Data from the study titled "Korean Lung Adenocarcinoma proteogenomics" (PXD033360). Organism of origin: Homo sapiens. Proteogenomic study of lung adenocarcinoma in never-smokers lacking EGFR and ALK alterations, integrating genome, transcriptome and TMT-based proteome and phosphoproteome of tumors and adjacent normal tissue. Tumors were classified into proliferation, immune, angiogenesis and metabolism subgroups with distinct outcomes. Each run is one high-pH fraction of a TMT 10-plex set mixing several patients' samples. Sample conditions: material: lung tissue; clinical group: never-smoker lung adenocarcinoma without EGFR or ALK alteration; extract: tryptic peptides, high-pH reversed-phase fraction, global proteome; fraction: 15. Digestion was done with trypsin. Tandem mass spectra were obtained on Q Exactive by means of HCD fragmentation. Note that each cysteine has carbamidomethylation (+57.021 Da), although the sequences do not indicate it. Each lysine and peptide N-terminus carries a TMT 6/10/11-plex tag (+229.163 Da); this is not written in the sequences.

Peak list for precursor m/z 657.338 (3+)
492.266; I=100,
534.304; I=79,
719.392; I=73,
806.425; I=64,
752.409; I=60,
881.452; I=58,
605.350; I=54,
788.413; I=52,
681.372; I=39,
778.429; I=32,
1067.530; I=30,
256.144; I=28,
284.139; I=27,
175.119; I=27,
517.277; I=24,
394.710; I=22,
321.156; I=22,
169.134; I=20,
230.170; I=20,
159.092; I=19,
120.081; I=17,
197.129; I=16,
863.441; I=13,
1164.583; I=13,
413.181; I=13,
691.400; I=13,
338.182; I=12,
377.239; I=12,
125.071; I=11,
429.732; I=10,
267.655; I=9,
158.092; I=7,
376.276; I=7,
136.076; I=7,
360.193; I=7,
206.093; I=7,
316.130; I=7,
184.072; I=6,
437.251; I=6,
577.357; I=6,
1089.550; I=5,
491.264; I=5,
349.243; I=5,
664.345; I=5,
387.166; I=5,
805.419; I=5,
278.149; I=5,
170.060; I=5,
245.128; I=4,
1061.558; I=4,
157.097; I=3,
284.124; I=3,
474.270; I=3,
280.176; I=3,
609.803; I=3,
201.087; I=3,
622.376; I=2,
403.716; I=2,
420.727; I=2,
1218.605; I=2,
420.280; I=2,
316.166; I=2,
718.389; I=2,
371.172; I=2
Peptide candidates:
* FDLNSPWEAFPVYR (high)
Monoisotopic mass: 1968.9937 Da
Matched intensity: 91%
Backbone bonds with an ion: 13 of 13
Protein: NADH dehydrogenase [ubiquinone] iron-sulfur protein 3, mitochondrial (NDUFS3, O75489)
Taxon: Homo sapiens
Stretches of unproven order: none
Peak assignments: immonium F = 120.08, immonium Y = 136.08, y1-NH3 = 158.09, immonium W = 159.09, int PV-CO = 169.13, y1 = 175.12, int PV = 197.13, int EA = 201.09, cleaved tag = 230.17, int FP = 245.13, int PW-CO = 256.14, y4²⁺ = 267.66, int PW = 284.14, int WE = 316.13, int AFP = 316.17, y2-NH3 = 321.16, y2 = 338.18, a1 = 349.24, int PVY = 360.19, int SPW = 371.17, b1 = 377.24, int WEA = 387.17, int PWE = 413.18, y3 = 437.25, b2 = 492.27, y4-NH3 = 517.28, y4 = 534.30, a3 = 577.36, b3 = 605.35, y5-NH3 = 664.35, y5 = 681.37, a4 = 691.40, b4 = 719.39, y6 = 752.41, a5 = 778.43, b5-H2O = 788.41, b5 = 806.43, y7-H2O = 863.44, y7 = 881.45, a7 = 1061.56, y8 = 1067.53, b7 = 1089.55, y9 = 1164.58, b8 = 1218.61